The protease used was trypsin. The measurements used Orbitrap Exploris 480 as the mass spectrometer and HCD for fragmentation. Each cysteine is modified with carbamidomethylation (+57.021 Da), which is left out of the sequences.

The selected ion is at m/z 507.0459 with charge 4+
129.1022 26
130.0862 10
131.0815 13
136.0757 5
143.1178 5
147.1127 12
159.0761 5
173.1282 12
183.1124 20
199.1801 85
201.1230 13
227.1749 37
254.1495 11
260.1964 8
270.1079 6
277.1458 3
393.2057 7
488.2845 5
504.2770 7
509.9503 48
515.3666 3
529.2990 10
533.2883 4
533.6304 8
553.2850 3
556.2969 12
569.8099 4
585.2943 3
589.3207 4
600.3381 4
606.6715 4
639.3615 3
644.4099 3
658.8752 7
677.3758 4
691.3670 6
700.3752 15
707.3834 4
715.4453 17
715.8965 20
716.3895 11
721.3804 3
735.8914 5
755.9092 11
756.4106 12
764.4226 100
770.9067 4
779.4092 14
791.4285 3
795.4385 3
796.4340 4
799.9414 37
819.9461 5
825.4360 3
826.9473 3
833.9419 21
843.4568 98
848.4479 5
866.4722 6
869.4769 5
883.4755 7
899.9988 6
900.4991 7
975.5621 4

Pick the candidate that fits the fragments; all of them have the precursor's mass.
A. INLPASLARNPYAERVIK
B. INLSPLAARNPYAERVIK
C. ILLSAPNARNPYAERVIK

The answer is C, ILLSAPNARNPYAERVIK. Count of matched b and y ions: 13 for A, 13 for B and 18 for C.

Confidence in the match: 0.99
Peaks accounted for: y1-18 = 129.10 | y1-17 = 130.09 | SA-28 internal = 131.08 | imm(Y) = 136.08 | y1 = 147.11 | SA internal = 159.08 | LS-28 internal = 173.13 | LS-18 internal = 183.11 | a2 = 199.18 | LS internal = 201.12 | b2 = 227.17 | y2 = 260.20 | y8^2+ = 488.28 | y13^3+ = 509.95 | y4 = 515.37 | y14^3+ = 533.63 | PNARN internal = 553.29 | y16^3+ = 600.34 | y5 = 644.41 | y11^2+ = 658.88 | y12-17^2+ = 707.38 | y6 = 715.45 | y12^2+ = 715.90 | b14^2+ = 755.91 | b14^2+ M+1 = 756.41 | y13^2+ = 764.42 | y14-17^2+ = 791.43 | y14^2+ = 799.94 | b15-17^2+ = 825.44 | y15^2+ = 843.46 | y16^2+ = 900.00 | y16^2+ M+1 = 900.50 | y8 = 975.56